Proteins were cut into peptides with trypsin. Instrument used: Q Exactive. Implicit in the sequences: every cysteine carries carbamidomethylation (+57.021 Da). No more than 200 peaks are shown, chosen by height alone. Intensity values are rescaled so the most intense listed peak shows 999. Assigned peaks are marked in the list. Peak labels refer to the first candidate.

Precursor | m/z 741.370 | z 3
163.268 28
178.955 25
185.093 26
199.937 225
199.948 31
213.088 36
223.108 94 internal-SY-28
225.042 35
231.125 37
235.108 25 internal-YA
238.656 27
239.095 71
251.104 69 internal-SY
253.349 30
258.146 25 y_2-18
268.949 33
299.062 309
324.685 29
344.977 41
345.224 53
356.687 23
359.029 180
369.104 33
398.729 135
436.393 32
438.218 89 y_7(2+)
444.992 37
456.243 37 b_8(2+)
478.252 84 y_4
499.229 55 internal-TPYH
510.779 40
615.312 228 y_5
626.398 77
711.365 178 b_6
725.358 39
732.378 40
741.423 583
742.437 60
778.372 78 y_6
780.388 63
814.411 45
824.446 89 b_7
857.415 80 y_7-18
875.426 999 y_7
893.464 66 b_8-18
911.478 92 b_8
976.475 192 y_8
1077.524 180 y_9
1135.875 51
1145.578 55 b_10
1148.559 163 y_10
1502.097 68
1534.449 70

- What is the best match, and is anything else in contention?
  KHVQM[Oxidation]AISYATTPYHTTEK
Assignment confidence: 98%

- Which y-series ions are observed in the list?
  y4, y5, y6, y7, y8, y9 and y10.

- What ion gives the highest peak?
  Identity of m/z 875.426: y_7 - the last 7 residues (PYHTTEK), charge 1+.

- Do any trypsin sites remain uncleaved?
  1, C-terminal to K1.

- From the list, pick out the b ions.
  b6, b7, b8 and b10.